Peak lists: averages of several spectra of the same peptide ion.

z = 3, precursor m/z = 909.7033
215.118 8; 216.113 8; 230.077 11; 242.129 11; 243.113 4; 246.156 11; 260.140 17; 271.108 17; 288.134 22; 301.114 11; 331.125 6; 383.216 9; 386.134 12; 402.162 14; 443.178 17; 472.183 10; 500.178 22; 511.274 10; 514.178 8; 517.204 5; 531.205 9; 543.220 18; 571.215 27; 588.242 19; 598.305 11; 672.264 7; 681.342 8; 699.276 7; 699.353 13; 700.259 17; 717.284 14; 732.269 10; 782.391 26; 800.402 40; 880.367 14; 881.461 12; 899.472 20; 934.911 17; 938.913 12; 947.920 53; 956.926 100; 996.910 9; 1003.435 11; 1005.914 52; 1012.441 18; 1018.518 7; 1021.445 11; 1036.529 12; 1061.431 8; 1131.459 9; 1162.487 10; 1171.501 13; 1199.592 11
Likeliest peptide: WTDNAEPTEDS[Phospho]SDYHVTTSQHAR [45%] / WTDNAEPTEDSS[Phospho]DYHVTTSQHAR [45%] / WTDNAEPT[Phospho]EDSSDYHVTTSQHAR [5%]
Source protein: Translation initiation factor IF-2 (infB, P0A705)
Protein positions: 215-237
Species: Escherichia coli
Assignments (best match):
y2+ 246.156
y3+ 383.216
y4+ 511.274
y5+ 598.305
y6+ 699.353
y7+ 800.402
y8+ 899.472
y9+ 1036.529
y10+ 1199.592
y17++ 1005.914
b2+ 288.134
b4+ 517.204
b5+ 588.242
b6+ 717.284
y6-H2O+ 681.342
y7-H2O+ 782.391
y8-H2O+ 881.461
y9-H2O+ 1018.518
y17-H3PO4++ 956.926
y17-H2O++ 996.910
y18-H3PO4++ 1021.445
y18-H2O++ 1061.431
y21-H3PO4++ 1171.501
b4-NH3+ 500.178
b5-NH3+ 571.215
b6-H2O+ 699.276
b6-NH3+ 700.259
a2+ 260.140
int. DN 230.077
int. DNA 301.114
int. TDN 331.125
int. TDNA 402.162
int. PTED 443.178

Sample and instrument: Sample organism: Escherichia coli. The method of fragmentation was HCD.